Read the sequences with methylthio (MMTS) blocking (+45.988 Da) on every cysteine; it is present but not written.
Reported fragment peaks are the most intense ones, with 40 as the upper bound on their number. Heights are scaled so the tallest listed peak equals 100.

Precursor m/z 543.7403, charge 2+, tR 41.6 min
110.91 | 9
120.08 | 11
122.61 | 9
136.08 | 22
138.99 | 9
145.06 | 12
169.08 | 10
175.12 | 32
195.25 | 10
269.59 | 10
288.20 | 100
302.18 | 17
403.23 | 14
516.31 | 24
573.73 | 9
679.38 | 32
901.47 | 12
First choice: SGNCYLDIR
P(correct): 99%
Elemental formula: C44H71N13O15S2 | Calculated mass: 1085.4634 Da | Matched intensity: 69% | Bond coverage: 6 of 8 | Protein's organism: Mus musculus | Observed mass: 1085.466 Da | Stretches of unproven order: S1-G2, N3-C4
Fragment annotation: imm. Y (136.08); b2 (145.06); y1 (175.12); y2 (288.20); y3 (403.23); y4 (516.31); y5 (679.38)

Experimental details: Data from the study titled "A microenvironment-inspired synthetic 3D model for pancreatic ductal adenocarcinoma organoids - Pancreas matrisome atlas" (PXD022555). Sampled organism(s): Mus musculus. Proteolysis: trypsin. Spectrometer: Q Exactive HF-X.